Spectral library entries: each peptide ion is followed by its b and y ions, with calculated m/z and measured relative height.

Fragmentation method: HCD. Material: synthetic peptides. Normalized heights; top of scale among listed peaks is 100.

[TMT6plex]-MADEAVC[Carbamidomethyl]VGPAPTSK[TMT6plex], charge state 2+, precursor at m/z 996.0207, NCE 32
361.2107	22	b1
376.2757	27	y1
432.2478	15	b2
463.3078	20	y2
547.2748	60	b3
564.3555	3	y3
661.4082	100	y4
676.3173	38	b4
732.4453	7	y5
747.3544	55	b5
829.4981	40	y6
846.4229	51	b6
886.5195	91	y7
985.5880	20	y8
1006.4535	45	b7
1105.5220	35	b8
1145.6187	35	y9
1162.5435	26	b9
1244.6870	13	y10
1259.5962	2	b10
1315.7241	10	y11
1330.6333	16	b11
1444.7667	10	y12
1528.7338	2	b13
1559.7937	3	y13
1615.7657	1	b14
1630.8308	4	y14

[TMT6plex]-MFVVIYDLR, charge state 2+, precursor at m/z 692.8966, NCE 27
175.1190	4	y1
288.2030	100	y2
361.2107	6	b1
508.2791	3	b2
566.2933	2	y4
607.3475	4	b3
706.4160	8	b4
819.5000	7	b5
982.5634	2	b6
1024.5826	3	y8
1097.5902	50	b7

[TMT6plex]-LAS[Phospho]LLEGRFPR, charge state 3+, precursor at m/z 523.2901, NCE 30
175.1190	10	y1
272.1717	6	y2
316.6850	100	y5^2
381.2063	20	y6^2
419.2401	4	y3
437.7483	10	y7^2
494.2903	61	y8^2
807.4579	3	b5
936.5005	4	b6

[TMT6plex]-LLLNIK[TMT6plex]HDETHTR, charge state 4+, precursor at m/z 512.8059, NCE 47
175.1190	37	y1
207.1164	5	y3^2
257.6403	1	y4^2
276.1666	15	y2
343.2543	90	b1
413.2256	13	y3
448.2045	4	y7^2
456.3383	100	b2
469.3026	2	b8^3
514.2732	18	y4
569.4224	42	b3
577.4073	15	b6^2
626.8334	5	y8^2
643.3158	24	y5
683.4653	39	b4
703.4502	2	b8^2
758.3428	19	y6
796.5494	6	b5
895.4017	9	y7

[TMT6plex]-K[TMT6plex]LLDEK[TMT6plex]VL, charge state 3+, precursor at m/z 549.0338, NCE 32
231.1703	3	y2
294.2177	19	b1^2
294.7177	4	y3^2
350.7597	30	b2^2
407.3018	35	b3^2
464.8152	100	b4^2
529.3365	17	b5^2
529.8365	9	y7^2
587.4281	4	b1
588.4282	14	y3
707.9655	3	b6^2
717.4708	37	y4
813.5963	2	b3
832.4977	19	y5
928.6232	5	b4
945.5818	8	y6
1057.6658	3	b5
1058.6659	8	y7

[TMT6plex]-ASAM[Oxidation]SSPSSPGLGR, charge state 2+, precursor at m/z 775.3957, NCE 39
175.1190	55	y1
232.1404	13	y2
301.2073	100	b1
337.1850	1	y7^2
345.2245	5	y3
385.7114	1	y8^2
388.2393	64	b2
402.2459	5	y4
459.2765	57	b3
499.2987	60	y5
586.3307	15	y6
606.3119	9	b4
673.3628	5	y7
693.3439	7	b5
770.4155	49	y8
780.3759	15	b6
857.4476	33	y9
944.4796	29	y10
964.4607	4	b8
1051.4928	6	b9
1091.5150	1	y11
1162.5521	1	y12
1205.5670	2	b11
1249.5841	3	y13

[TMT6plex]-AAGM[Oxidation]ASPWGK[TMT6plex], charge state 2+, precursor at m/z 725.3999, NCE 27
301.2073	31	b1
372.2444	28	b2
376.2757	14	y1
429.2659	10	b3
433.2972	23	y2
576.3013	10	b4
619.3765	4	y3
647.3384	21	b5
716.4293	100	y4
734.3704	36	b6
803.4613	24	y5
874.4984	13	y6
1017.5025	5	b8
1078.5553	6	y8
1149.5924	8	y9

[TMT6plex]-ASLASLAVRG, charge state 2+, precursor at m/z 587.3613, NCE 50
232.1404	20	y2
301.2073	44	b1
331.2088	13	y3
388.2393	51	b2
402.2459	9	y4
501.3234	58	b3
515.3300	11	y5
572.3605	83	b4
659.3926	100	b5
673.3992	12	y7
772.4766	16	b6
843.5137	6	b7
873.5153	6	y9

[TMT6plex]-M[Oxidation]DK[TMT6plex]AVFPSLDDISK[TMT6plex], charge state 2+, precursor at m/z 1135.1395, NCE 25
376.2757	16	y1
463.3078	19	y2
492.2325	21	b2
576.3918	58	y3
691.4188	53	y4
806.4457	7	y5
847.4472	9	b11^2
849.4904	6	b3
889.5269	100	y12^2
919.5298	6	y6
920.5276	14	b4
947.0403	12	y13^2
947.5052	7	b13^2
1019.5959	36	b5
1166.6644	49	b6
1250.6830	44	y9
1349.7513	14	y10
1350.7491	6	b8
1420.7885	12	y11
1693.8871	20	b11
1778.0464	13	y12
1806.9712	7	b12

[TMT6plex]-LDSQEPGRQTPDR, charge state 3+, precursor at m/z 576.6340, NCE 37
175.1190	100	y1
343.2543	10	b1
387.1987	13	y3
458.2812	44	b2
463.7438	87	y8^2
488.2463	8	y4
545.3132	17	b3
556.7985	8	b8^2
616.3049	13	y5
620.8278	4	b9^2
635.8104	40	y11^2
671.3516	8	b10^2
673.3718	35	b4
693.3239	8	y12^2
777.3915	52	b12^2
802.4144	52	b5

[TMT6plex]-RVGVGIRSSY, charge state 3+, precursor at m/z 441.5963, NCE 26
182.0812	36	y1
193.6393	14	b1^2
269.1132	7	y2
406.2712	14	b6^2
512.2463	7	y4
625.3304	7	y5
682.3519	100	y6
781.4203	7	y7
838.4418	14	y8

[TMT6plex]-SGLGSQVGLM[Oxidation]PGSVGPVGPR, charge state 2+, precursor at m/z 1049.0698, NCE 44
175.1190	29	y1
272.1717	17	y2
317.2022	68	b1
329.1932	23	y3
374.2237	100	b2
487.3078	59	b3
525.3143	24	y5
544.3292	60	b4
582.3358	29	y6
631.3613	64	b5
681.4042	22	y7
759.4199	98	b6
768.4363	14	y8
825.4577	7	y9
858.4882	35	b7
915.5097	81	b8
922.5105	76	y10
1028.5938	25	b9
1175.6292	39	b10

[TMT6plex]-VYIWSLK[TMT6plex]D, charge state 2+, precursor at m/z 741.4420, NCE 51
329.2386	100	b1
491.3027	14	y2
492.3019	68	b2
604.3867	4	y3
605.3860	16	b3
691.4188	4	y4
791.4653	2	b4
877.4981	1	y5
878.4974	1	b5